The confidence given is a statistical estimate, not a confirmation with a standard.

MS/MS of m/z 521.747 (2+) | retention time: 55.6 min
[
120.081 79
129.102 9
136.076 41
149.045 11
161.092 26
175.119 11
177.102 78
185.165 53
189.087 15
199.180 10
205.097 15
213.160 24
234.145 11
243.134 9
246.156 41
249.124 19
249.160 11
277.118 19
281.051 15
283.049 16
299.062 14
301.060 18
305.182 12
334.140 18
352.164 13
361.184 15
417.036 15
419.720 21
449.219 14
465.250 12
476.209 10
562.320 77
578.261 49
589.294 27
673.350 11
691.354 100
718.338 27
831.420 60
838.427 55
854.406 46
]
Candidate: TSYLEC(+58.01)IR (99%)
PTMs: carboxymethylation on C6
Molecular formula: C44H71N11O16S
Bonds covered: 4 of 7
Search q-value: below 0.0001
Precursor neutral mass: 1041.479 Da
Ion assignments:
m/z 136.076: Y immonium
m/z 161.092: a2
m/z 175.119: y1
m/z 189.087: b2
m/z 334.140: b3-H2O
m/z 449.219: y3
m/z 578.261: y4
m/z 854.406: y6

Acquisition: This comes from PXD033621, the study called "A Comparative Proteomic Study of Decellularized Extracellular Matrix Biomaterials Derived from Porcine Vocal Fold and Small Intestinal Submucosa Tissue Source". Derived from Sus scrofa. The sample: material: vocal fold; treatment: native (not decellularized). The sample was digested using trypsin. What were the spectra measured on? Orbitrap Fusion.